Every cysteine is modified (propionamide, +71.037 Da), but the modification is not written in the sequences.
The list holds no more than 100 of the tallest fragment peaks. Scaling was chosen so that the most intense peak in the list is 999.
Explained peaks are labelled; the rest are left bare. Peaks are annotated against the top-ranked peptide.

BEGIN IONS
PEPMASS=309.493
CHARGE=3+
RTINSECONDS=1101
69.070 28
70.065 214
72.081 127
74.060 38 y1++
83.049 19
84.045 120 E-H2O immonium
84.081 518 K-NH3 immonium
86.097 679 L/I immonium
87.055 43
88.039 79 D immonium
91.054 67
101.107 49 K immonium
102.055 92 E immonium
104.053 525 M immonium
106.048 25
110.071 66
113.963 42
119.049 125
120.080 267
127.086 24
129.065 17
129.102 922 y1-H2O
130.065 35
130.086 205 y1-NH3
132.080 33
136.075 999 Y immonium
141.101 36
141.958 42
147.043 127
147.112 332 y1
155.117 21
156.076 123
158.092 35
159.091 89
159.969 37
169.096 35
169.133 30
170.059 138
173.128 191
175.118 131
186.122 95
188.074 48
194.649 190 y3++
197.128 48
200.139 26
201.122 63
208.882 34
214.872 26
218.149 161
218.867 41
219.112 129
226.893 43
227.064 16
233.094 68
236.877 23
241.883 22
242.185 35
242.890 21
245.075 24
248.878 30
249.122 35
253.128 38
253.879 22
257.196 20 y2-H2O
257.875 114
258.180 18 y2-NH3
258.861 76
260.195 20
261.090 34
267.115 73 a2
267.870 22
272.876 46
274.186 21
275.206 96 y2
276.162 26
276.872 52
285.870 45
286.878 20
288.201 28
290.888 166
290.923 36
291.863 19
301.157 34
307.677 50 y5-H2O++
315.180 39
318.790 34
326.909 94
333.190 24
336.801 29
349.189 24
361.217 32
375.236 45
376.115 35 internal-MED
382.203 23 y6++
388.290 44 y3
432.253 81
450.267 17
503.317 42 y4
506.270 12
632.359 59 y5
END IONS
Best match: YMEDLKK
Est. probability: 99%
Alternatives: none close
Modifications: none
Molecular formula: C41H67N9O13S
Calculated mass: 925.4579 Da
Share of listed intensity explained: 54%
Backbone bonds with an ion: 6 of 6
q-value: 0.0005
Protein: Glucose 1,6-bisphosphate synthase (PGM2L1, Q6PCE3)
Residues: 239-245
Taxon: Homo sapiens
Order not shown by the fragments: none

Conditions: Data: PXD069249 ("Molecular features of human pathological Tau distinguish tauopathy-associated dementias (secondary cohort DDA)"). Origin (species): Homo sapiens. The digest was prepared with trypsin. Tandem mass spectra were obtained on Q Exactive HF by means of HCD fragmentation.